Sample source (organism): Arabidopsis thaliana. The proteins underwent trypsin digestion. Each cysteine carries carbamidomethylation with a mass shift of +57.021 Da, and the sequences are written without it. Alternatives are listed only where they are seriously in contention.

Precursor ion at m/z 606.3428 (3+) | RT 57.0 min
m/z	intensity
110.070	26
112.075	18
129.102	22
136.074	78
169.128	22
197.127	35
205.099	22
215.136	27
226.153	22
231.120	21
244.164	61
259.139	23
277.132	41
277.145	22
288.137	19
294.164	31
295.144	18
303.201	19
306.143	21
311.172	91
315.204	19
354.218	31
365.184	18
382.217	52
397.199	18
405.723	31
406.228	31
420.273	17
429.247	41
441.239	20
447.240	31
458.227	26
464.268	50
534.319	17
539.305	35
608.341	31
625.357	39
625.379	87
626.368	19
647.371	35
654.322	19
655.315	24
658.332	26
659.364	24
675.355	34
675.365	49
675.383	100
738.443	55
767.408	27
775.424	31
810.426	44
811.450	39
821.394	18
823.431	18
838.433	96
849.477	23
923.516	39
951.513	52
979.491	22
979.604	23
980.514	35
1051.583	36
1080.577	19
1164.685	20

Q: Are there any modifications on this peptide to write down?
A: No, there is none to report.

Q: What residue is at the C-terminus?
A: Lysine, K.

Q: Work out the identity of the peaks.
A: {"110.07": "imm. H", "129.10": "y1-H2O", "136.07": "imm. Y", "226.15": "y2-H2O", "244.16": "y2", "277.15": "b2-NH3", "294.16": "b2", "311.17": "internal PVN", "315.20": "y3", "429.25": "y4", "447.24": "b4-NH3", "464.27": "b4", "608.34": "y6-NH3", "625.36": "y6", "647.37": "a6", "658.33": "b6-NH3", "675.37": "b6", "738.44": "y7", "821.39": "b7-NH3", "838.43": "b7", "849.48": "y8-NH3", "923.52": "a8", "951.51": "b8", "979.60": "y9"}

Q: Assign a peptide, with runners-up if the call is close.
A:
- HRLGPNYLQLPVNAPK	0.99

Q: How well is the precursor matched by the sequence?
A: The deviation from the calculated m/z of 606.3442 is -2.3 ppm.

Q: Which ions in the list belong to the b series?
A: b2, b4, b6, b7 and b8.

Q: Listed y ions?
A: y2, y3, y4, y6, y7 and y9.

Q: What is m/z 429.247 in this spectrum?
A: The ion observed at m/z 429.247 is y4. It represents the last 4 residues (NAPK), charge 1+.